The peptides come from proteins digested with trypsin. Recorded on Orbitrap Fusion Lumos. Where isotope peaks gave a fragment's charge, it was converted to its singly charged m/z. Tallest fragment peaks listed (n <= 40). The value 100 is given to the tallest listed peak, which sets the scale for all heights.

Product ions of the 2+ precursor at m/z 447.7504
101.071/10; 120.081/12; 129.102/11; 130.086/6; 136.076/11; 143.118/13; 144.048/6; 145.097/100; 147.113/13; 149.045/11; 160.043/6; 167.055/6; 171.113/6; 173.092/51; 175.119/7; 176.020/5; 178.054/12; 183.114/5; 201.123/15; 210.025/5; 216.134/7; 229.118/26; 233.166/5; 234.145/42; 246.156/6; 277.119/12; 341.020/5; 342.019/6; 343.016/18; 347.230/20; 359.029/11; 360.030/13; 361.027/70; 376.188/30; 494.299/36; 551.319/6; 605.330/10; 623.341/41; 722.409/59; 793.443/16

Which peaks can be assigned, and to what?
147.113 (y1) | 234.145 (y2) | 347.230 (y3) | 494.299 (y4) | 623.341 (y5) | 722.409 (y6) | 793.443 (y7) | 173.092 (b2) | 129.102 (y1-H2O) | 130.086 (y1-NH3) | 216.134 (y2-H2O) | 605.330 (y5-H2O) | 145.097 (a2) | 143.118 (AV-CO internal) | 171.113 (AV internal) | 183.114 (LS-H2O internal) | 201.123 (LS internal) | 229.118 (VE internal) | 277.119 (EF internal) | 376.188 (VEF internal) | 120.081 (immonium F)

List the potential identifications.
TAVEFLSK
P(correct): 99%
Also possible: none close

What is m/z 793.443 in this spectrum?
That peak, m/z 793.443, is y7: the last 7 residues (AVEFLSK), charge 1+.

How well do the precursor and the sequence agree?
Calculation gives m/z 447.7502, hence an error of +0.5 ppm.

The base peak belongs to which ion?
Ion a2 is the peak at m/z 145.097: the first 2 residues (TA), charge 1+, minus CO.

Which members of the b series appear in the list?
b2.